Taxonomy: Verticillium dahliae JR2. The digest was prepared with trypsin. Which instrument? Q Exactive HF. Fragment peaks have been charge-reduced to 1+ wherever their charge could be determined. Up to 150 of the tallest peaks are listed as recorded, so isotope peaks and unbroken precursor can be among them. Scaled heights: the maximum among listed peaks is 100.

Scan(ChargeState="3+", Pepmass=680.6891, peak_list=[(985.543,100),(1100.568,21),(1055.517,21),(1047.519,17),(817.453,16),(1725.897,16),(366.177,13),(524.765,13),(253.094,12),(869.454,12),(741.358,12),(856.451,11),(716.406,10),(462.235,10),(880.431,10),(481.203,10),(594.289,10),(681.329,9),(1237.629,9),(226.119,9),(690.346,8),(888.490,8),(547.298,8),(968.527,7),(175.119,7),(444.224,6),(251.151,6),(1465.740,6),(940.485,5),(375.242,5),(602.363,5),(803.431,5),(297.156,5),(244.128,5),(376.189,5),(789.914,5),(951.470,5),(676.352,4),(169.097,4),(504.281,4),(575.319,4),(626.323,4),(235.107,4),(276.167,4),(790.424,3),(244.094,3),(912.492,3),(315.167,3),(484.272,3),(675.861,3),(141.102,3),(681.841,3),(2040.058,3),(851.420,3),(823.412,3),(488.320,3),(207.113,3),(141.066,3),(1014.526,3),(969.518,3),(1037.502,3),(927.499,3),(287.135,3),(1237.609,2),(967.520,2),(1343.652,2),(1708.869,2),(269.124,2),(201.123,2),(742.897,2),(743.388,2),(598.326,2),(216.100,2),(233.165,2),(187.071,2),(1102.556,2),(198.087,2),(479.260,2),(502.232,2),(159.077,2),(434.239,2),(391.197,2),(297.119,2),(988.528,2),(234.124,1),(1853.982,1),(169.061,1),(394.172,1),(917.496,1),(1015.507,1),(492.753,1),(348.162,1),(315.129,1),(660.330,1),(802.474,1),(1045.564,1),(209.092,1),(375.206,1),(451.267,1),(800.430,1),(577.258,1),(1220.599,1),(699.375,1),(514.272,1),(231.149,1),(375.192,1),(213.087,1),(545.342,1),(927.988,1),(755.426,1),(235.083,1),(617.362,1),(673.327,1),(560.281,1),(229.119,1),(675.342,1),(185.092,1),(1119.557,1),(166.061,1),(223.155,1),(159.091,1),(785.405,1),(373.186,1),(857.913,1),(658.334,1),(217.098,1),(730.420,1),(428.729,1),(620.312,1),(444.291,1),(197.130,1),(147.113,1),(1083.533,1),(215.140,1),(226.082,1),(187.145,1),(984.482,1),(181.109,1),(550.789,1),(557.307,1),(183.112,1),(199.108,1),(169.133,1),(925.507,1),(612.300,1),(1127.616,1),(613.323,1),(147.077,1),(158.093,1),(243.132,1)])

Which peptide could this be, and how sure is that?
ADKFIDLHDPATNNLVTR - very strong, 99%

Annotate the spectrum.
y(1)+	175.119
y(2)+	276.167
y(4)+	488.320
y(5)+	602.363
y(6)+	716.406
y(7)+	817.453
y(8)+	888.490
y(9)+	985.543
y(10)+	1100.568
y(10)++	550.789
y(11)+	1237.629
y(12)++	675.861
y(13)+	1465.740
y(14)++	789.914
y(15)+	1725.897
y(16)+	1853.982
y(16)++	927.499
b(2)+	187.071
b(3)+	315.167
b(4)+	462.235
b(5)+	575.319
b(6)+	690.346
b(7)+	803.431
b(8)+	940.485
b(9)+	1055.517
y(1)-NH3+	158.093
y(6)-NH3+	699.375
y(7)-NH3+	800.430
y(9)-H2O++	484.272
y(11)-NH3+	1220.599
y(15)-NH3+	1708.869
b(2)-H2O+	169.061
b(3)-H2O+	297.156
b(4)-H2O+	444.224
b(5)-H2O+	557.307
b(9)-H2O+	1037.502
a(2)+	159.077
a(4)+	434.239
a(8)+	912.492
p+	2040.058
PA-CO internal	141.102
PA internal	169.097
VT-H2O internal	183.112
DP-CO internal	185.092
TN-H2O internal	198.087
VT internal	201.123
DP internal	213.087
TN internal	216.100
LH-CO internal	223.155
ID internal	229.119
DK internal	244.128
LH internal	251.151
HD internal	253.094
ATN-H2O internal	269.124
ATN internal	287.135
DLH internal	366.177
FID internal	376.189
DKF internal	391.197
IDLH internal	479.260
DLHD internal	481.203
DKFI internal	504.281

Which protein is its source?
methylmalonate-semialdehyde dehydrogenase (CoA acylating) (VDGE_04128, A0A444S332), residues 102 to 119 (not unique: other genes encoding it, 1).

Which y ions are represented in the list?
y1, y2, y4, y5, y6, y7, y8, y9, y10, y11, y12, y13, y14, y15 and y16.

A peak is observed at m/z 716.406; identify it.
Identity of m/z 716.406: y(6)+ - the last 6 residues (NNLVTR), charge 1+.